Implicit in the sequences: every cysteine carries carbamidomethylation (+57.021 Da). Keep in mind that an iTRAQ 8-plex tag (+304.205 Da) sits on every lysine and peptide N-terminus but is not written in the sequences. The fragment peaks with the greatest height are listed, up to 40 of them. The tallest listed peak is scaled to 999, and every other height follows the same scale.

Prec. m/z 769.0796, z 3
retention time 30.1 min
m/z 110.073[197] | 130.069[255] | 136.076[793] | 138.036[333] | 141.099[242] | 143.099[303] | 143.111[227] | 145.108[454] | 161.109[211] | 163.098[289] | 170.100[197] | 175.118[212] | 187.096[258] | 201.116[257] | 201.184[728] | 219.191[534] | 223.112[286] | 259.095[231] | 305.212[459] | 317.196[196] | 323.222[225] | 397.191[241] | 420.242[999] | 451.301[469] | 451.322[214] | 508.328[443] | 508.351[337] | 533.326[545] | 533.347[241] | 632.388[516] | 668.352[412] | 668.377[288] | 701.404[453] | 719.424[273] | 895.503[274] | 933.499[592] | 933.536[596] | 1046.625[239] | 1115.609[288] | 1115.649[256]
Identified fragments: 451.322 [y1], 508.351 [y2], 668.377 [y3], 895.503 [y5], 420.242 [b1], 533.326 [b2], 632.388 [b3], 719.424 [b4], 933.536 [b6], 1046.625 [b7], 701.404 [b4-H2O], 1115.649 [b8-H2O], 136.076 [Imm-Y], 305.212 [whole tag]
Peptide call: DLVSVDLSYNNLCGK (prob. 0.99)
Calculated monoisotopic mass: 2304.2245 Da; Error: -3.3 ppm; Explained intensity: 43%; Backbone bonds with an ion: 10 of 14; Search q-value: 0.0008; Order not shown by the fragments: V5-D6, S8-N10, N11-L12

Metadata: Origin (species): Arachis hypogaea. Sample conditions: run type: fraction series; material: shell; extract: high-pH reversed-phase peptide fraction; itraq channels: mixed treatment conditions. Cleavage enzyme: trypsin. Run on TripleTOF 5600.